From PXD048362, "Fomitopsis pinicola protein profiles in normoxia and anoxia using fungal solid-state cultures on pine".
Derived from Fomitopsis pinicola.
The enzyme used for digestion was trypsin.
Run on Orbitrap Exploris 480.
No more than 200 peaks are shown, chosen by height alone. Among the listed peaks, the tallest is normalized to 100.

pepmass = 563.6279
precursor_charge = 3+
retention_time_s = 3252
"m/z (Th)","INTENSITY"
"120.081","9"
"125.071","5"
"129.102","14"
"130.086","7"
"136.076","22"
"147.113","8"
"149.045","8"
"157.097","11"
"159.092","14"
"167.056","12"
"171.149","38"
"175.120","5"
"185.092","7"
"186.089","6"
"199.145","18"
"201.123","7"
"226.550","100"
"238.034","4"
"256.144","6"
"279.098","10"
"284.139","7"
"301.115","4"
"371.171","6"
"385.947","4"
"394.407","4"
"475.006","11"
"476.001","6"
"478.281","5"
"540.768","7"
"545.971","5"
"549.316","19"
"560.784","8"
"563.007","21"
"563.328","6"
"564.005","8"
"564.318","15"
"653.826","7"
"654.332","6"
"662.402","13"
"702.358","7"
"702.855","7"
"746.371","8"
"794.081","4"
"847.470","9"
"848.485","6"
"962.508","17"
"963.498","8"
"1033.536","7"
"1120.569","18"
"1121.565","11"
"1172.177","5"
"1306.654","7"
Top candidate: VVSPWSAEDC(+57.02)KGLLK (confidence 98%)
Mods: carbamidomethylation on C10; Chemical formula: C75H121N19O23S; Error: +0.9 ppm; Explained intensity: 34%; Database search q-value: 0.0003
Fragment assignments: 129.102 (y1-18); 130.086 (y1-17); 147.113 (y1); 159.092 (Imm-W); 171.149 (a2); 199.145 (b2); 371.171 (int. SPW); 560.784 (y10^2); 653.826 (y11^2); 654.332 (y11^2 M+1); 702.358 (y12^2); 702.855 (y12^2 M+1); 962.508 (y8); 1033.536 (y9); 1120.569 (y10); 1121.565 (y10 M+1); 1306.654 (y11)